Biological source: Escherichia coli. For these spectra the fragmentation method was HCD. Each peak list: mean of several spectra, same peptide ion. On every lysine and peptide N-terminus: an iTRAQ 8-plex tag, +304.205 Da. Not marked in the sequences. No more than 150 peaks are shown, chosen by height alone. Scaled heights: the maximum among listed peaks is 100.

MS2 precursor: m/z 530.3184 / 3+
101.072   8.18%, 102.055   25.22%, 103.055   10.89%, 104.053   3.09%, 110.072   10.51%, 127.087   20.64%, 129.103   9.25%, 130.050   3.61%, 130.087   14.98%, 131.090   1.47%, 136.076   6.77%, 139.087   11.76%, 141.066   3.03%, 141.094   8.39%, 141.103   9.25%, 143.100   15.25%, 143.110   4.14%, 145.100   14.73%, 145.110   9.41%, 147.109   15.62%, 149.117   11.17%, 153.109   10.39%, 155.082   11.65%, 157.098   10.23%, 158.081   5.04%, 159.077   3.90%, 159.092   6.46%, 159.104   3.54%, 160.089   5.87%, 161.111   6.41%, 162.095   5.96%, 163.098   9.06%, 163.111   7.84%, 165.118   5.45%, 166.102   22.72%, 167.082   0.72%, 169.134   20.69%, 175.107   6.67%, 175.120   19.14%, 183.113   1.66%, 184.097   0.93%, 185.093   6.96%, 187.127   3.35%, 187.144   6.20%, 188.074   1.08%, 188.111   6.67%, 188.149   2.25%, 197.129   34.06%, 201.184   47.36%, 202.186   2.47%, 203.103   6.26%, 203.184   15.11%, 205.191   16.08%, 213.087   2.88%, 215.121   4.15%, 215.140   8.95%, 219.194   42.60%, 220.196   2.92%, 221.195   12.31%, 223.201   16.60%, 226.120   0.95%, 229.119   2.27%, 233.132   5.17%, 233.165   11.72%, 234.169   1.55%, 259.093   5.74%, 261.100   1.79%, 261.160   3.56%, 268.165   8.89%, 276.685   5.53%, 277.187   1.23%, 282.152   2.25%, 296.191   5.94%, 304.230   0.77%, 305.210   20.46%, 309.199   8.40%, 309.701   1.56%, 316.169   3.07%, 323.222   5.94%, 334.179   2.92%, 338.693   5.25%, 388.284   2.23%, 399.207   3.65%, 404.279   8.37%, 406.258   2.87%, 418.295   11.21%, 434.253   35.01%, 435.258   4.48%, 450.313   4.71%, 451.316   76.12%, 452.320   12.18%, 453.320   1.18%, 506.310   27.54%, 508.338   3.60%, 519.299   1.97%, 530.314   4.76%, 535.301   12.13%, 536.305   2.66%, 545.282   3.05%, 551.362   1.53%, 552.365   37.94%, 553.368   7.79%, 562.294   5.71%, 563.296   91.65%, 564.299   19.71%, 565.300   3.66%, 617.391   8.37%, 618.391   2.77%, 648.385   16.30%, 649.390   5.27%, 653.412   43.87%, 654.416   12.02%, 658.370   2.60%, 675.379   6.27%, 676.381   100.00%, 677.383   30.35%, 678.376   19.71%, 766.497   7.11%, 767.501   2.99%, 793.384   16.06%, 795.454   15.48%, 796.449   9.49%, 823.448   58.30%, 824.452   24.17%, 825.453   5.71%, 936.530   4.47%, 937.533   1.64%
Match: EELFITTK 99%
Monoisotopic mass: 1587.9333 Da; Explained intensity: 48%; Bonds covered: 7 of 7; From protein: Methylglyoxal reductase DkgA (dkgA, Q46857); Taxon: Escherichia coli; Residues whose order the peaks leave open: none
Fragment ions:
m/z 102.055: imm. E
m/z 276.685: y2²⁺
m/z 277.187: y2²⁺ isotope
m/z 305.210: tag ion
m/z 406.258: a1
m/z 434.253: b1
m/z 435.258: b1 isotope
m/z 451.316: y1
m/z 452.320: y1 isotope
m/z 453.320: y1 2nd isotope
m/z 530.314: precursor³⁺
m/z 535.301: a2
m/z 536.305: a2 isotope
m/z 545.282: b2-H2O
m/z 552.365: y2
m/z 553.368: y2 isotope
m/z 563.296: b2
m/z 564.299: b2 isotope
m/z 565.300: b2 2nd isotope
m/z 648.385: a3
m/z 649.390: a3 isotope
m/z 653.412: y3
m/z 654.416: y3 isotope
m/z 658.370: b3-H2O
m/z 676.381: b3
m/z 677.383: b3 isotope
m/z 678.376: b3 2nd isotope
m/z 766.497: y4
m/z 767.501: y4 isotope
m/z 795.454: a4
m/z 796.449: a4 isotope
m/z 823.448: b4
m/z 824.452: b4 isotope
m/z 825.453: b4 2nd isotope
m/z 936.530: b5
m/z 937.533: b5 isotope